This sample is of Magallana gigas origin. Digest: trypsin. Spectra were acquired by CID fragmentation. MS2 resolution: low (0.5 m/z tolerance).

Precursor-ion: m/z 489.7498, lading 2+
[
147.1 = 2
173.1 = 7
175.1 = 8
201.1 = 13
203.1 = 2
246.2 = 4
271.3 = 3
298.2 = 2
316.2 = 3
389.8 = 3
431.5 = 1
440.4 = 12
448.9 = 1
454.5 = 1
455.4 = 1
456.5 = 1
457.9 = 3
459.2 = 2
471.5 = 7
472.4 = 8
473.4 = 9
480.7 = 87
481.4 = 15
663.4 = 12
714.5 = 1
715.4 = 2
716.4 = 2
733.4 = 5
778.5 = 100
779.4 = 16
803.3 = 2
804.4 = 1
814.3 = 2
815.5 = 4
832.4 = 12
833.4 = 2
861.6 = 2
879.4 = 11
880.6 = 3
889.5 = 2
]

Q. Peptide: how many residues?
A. The peptide has 9 residues.

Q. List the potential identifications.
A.
  VTDGM(ox)NVVK	very strong, 99%

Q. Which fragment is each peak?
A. {"y1": 147.1, "a2": 173.1, "b2": 201.1, "y2": 246.2, "b3-H2O": 298.2, "b3": 316.2, "y7 2+": 389.8, "y8 2+": 440.4, "y4": 459.2, "precursor-H2O 2+": 480.7, "y6": 663.4, "b7": 733.4, "y7": 778.5, "y7 isotope": 779.4, "b8-H2O": 814.3, "b8-NH3": 815.5, "b8": 832.4, "b8 isotope": 833.4, "y8": 879.4, "y8 isotope": 880.6}